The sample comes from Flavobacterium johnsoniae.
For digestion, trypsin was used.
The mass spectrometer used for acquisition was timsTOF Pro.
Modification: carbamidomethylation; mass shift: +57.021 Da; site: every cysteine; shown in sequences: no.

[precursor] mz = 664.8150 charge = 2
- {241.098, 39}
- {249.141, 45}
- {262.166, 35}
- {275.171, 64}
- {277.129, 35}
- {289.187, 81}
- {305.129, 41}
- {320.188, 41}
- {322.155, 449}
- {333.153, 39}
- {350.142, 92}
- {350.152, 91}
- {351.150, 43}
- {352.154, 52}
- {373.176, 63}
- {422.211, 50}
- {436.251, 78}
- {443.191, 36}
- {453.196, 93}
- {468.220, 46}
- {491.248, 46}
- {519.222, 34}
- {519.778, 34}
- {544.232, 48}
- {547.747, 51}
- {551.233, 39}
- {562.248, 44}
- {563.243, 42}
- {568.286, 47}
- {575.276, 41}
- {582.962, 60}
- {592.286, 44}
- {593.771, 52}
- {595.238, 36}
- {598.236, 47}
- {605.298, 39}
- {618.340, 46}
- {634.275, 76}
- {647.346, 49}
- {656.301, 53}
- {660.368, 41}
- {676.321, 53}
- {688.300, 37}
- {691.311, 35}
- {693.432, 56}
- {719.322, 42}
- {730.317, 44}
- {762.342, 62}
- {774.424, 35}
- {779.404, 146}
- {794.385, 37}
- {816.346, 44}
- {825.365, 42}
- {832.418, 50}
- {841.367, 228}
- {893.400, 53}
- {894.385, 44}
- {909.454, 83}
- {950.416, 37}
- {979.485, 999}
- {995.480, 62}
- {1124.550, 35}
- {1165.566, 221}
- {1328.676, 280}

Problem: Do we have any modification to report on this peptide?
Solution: No modification to report.

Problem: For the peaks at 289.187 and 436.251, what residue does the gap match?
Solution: The two peaks differ by 147.064; this matches phenylalanine (F), residue mass 147.068.

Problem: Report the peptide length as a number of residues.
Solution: 11 residues.

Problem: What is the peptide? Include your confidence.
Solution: {"YWAENQTFAAK": "98%"}

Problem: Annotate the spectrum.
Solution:
289.187	y3+
436.251	y4+
779.404	y7+
979.485	y9+
1165.566	y10+
350.152	b2+
647.346	y6-H2O+
322.155	a2+
656.301	precursor-NH3++
443.191	internal AENQ

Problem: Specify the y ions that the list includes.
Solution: y3, y4, y7, y9 and y10.

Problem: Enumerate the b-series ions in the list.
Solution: b2.